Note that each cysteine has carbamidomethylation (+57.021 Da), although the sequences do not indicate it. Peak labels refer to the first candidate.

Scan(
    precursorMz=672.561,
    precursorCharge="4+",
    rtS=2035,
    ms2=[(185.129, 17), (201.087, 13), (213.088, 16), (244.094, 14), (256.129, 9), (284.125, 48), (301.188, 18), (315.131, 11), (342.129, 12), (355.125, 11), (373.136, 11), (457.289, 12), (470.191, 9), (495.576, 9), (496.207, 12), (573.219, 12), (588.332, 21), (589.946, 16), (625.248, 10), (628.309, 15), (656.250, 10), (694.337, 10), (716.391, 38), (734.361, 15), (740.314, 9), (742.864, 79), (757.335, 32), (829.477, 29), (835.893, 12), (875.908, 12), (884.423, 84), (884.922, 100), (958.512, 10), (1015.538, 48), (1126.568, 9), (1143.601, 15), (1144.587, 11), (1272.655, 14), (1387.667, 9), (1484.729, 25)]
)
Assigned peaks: 301.188 [y3 +PGK], 457.289 [y4 +R], 588.332 [y5 +M], 716.391 [y6 +Q], 829.477 [y7 +I], 958.512 [y8 +E], 1015.538 [y9 +G], 1143.601 [y10 +Q], 1272.655 [y11 +E], 1387.667 [y12 +D], 694.337 [y12^2], 1484.729 [y13 +P], 742.864 [y13^2], 495.576 [y13^3], 835.893 [y15^2 +GE], 884.423 [y16^2 +P], 589.946 [y16^3], 185.129 [b2 +AL], 757.335 [b7], 1126.568 [y10-NH3], 628.309 [y11-NH3^2], 734.361 [y13-NH3^2], 875.908 [y16-NH3^2], 740.314 [b7-NH3], 201.087 [int. AE], 213.088 [int. PD], 244.094 [int. EN], 284.125 [int. PGE], 315.131 [int. EQG], 342.129 [int. EPD], 355.125 [int. EEN-H2O], 373.136 [int. EEN], 470.191 [int. PDEQ], 496.207 [int. PGEPD], 625.248 [int. PGEPDE], 656.250 [int. PDEQGE], 884.922 [y16^2 isotope]
Best match: ALAEENEYPGEPDEQGEIQMRPGK
Confidence: 0.99
Molecular formula: C113H175N31O43S
Calculated mass: 2686.2181 Da
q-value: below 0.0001
From protein: quinol--cytochrome-c reductase (FUG_LOCUS145488, A0A4E9DXK9)
Protein's organism: Gibberella zeae
Precursor neutral mass: 2686.215 Da
Residues the ladder does not order: A1-L2, A3-E7, G10-E11, P22-K24

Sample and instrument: Sample: Fusarium graminearum. The sample: extract: stress granule-enriched fraction. Digestion was done with trypsin. Acquisition was done on Q Exactive.